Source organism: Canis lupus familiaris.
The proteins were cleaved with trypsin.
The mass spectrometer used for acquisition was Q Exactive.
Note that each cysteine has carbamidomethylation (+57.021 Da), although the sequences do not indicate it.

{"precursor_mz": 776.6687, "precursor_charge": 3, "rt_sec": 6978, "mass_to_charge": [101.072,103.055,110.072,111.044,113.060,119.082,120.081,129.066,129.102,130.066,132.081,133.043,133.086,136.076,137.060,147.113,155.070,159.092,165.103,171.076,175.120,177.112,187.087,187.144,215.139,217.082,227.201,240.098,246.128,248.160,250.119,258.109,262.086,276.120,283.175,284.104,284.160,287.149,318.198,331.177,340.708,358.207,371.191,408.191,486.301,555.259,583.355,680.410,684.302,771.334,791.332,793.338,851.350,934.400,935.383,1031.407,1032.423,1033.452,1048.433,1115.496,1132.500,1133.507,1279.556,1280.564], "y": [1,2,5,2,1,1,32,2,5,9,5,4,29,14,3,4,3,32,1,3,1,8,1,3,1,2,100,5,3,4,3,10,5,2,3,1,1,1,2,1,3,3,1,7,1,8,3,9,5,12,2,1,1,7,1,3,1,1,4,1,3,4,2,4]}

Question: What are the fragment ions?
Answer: 120.081: Imm-F | 159.092: Imm-W | 136.076: Imm-Y | 771.334: y6+ | 258.109: b3-H2O+ | 555.259: y4+ | 934.400: y7+ | 408.191: y3+ | 684.302: y5+ | 129.102: y1-H2O+ | 1048.433: y8+ | 133.043: Imm-C(cam) | 248.160: y2+ | 147.113: y1+ | 1031.407: y8-NH3+ | 276.120: b3+ | 371.191: b4-H2O+

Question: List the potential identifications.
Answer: SSTLTCLDDTWNYSEFCTK
Confidence: confident

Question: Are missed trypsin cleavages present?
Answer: None present.